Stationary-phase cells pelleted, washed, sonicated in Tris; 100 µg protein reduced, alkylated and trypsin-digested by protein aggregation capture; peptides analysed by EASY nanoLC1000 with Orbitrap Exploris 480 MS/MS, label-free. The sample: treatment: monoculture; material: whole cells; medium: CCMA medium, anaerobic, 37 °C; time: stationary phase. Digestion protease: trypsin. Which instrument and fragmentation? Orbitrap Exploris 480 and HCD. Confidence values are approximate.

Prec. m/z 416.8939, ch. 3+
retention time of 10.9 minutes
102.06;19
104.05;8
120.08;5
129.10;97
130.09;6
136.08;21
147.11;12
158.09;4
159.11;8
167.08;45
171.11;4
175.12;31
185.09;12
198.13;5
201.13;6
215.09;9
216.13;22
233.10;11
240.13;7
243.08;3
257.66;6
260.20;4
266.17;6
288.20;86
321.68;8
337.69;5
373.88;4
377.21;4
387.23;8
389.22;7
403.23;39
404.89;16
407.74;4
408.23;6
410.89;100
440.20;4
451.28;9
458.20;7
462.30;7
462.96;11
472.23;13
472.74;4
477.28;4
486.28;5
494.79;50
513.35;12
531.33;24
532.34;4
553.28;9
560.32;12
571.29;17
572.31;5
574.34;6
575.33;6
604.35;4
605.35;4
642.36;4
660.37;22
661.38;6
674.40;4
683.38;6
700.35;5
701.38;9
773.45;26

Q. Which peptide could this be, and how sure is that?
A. EMSKIEKDIR
Est. probability: 99%

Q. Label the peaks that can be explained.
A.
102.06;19 [a(1)]
104.05;8 [imm M]
120.08;5 [?]
129.10;97 [?]
130.09;6 [?]
136.08;21 [?]
147.11;12 [?]
158.09;4 [y(1)-NH3]
159.11;8 [?]
167.08;45 [?]
171.11;4 [?]
175.12;31 [y(1)]
185.09;12 [?]
198.13;5 [internal-SK-H2O]
201.13;6 [?]
215.09;9 [?]
216.13;22 [internal-SK]
233.10;11 [a(2)]
240.13;7 [?]
243.08;3 [b(2)-H2O]
257.66;6 [y(4)-NH3++]
260.20;4 [?]
266.17;6 [y(4)++]
288.20;86 [y(2)]
321.68;8 [y(5)-H2O++]
337.69;5 [?]
373.88;4 [?]
377.21;4 [?]
387.23;8 [y(6)++]
389.22;7 [?]
403.23;39 [y(3)]
404.89;16 [?]
407.74;4 [?]
408.23;6 [?]
410.89;100 [parent-H2O+++]
440.20;4 [?]
451.28;9 [y(7)++]
458.20;7 [?]
462.30;7 [?]
462.96;11 [?]
472.23;13 [b(8)-H2O++]
472.74;4 [?]
477.28;4 [?]
486.28;5 [y(8)-NH3++]
494.79;50 [y(8)++]
513.35;12 [?]
531.33;24 [y(4)]
532.34;4 [?]
553.28;9 [?]
560.32;12 [y(9)++]
571.29;17 [b(5)-H2O]
572.31;5 [?]
574.34;6 [?]
575.33;6 [?]
604.35;4 [?]
605.35;4 [?]
642.36;4 [y(5)-H2O]
660.37;22 [y(5)]
661.38;6 [?]
674.40;4 [?]
683.38;6 [?]
700.35;5 [?]
701.38;9 [?]
773.45;26 [y(6)]